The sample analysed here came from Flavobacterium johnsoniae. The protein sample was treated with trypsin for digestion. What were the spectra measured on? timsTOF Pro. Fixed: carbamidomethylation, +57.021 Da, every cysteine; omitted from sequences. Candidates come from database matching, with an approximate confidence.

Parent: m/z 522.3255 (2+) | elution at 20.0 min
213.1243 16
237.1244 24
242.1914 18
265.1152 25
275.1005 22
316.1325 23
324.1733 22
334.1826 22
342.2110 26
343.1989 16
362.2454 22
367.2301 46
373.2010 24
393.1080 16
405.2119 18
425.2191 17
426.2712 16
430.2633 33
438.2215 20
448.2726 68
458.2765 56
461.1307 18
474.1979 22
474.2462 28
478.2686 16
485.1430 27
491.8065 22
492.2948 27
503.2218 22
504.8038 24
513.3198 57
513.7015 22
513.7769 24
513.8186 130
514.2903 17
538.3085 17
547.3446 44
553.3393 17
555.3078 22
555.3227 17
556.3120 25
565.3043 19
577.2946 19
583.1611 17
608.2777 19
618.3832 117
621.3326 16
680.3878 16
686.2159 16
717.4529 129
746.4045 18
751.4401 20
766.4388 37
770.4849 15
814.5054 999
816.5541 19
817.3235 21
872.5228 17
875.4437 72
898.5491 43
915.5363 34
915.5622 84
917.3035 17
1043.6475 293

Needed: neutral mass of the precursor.
The neutral mass is 1042.636 Da, from (m/z − 1.00728) × 2.

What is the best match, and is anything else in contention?
KTPVAVSTIK
Chance of being right: 0.99

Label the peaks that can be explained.
* 448.2726 = y4
* 547.3446 = y5
* 618.3832 = y6
* 717.4529 = y7
* 814.5054 = y8
* 915.5622 = y9
* 458.2765 = y9++
* 426.2712 = b4
* 342.2110 = b7++
* 430.2633 = y4-H2O
* 213.1243 = b2-NH3
* 766.4388 = b8-H2O
* 513.3198 = precursor-H2O++
* 513.8186 = precursor-NH3++
* 1043.6475 = precursor

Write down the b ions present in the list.
b4 and b7.